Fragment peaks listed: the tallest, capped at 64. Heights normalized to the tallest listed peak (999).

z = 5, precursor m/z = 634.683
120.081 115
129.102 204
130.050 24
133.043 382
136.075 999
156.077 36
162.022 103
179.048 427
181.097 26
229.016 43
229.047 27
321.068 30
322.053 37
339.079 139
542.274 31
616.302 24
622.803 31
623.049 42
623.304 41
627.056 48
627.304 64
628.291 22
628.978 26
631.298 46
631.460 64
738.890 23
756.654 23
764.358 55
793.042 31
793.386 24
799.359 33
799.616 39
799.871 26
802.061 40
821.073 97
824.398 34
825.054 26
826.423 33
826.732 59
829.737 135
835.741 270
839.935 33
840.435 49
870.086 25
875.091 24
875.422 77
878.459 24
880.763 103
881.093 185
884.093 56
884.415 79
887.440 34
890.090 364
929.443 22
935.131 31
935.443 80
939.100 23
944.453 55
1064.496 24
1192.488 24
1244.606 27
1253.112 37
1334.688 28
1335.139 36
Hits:
1. KFEHC[+57.0215]NFNDVTTRLRENELTYYC[+57.0215]C[+57.0215] (90%)
Monoisotopic mass: 3168.3852 Da
Protein match: CD59 glycoprotein (CD59, P13987)
Species: Homo sapiens
Observed mass: 3168.379 Da
What each peak is:
ion	m/z
immonium Y	136.075
y1+	179.048
immonium C(cam)	133.043
b21+++	890.090
b20+++	835.741
y2+	339.079
immonium F	120.081
b18+++	764.358
b22+++	944.453
b19+++	802.061
b20++	1253.112
b4+	542.274
y2-H2O+	321.068
b20-NH3++	1244.606
b9+	1192.488

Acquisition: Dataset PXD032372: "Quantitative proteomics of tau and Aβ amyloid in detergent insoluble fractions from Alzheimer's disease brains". Origin (species): Homo sapiens. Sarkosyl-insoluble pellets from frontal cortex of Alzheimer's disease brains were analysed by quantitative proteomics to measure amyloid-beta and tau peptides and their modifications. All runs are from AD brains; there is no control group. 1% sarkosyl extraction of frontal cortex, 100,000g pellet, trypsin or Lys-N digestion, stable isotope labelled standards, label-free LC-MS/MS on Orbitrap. Sample conditions: material: frontal cortex; clinical group: Alzheimer's disease. The digesting enzyme was Lys-N. Instrument used: Orbitrap Eclipse. Fragmentation used: HCD.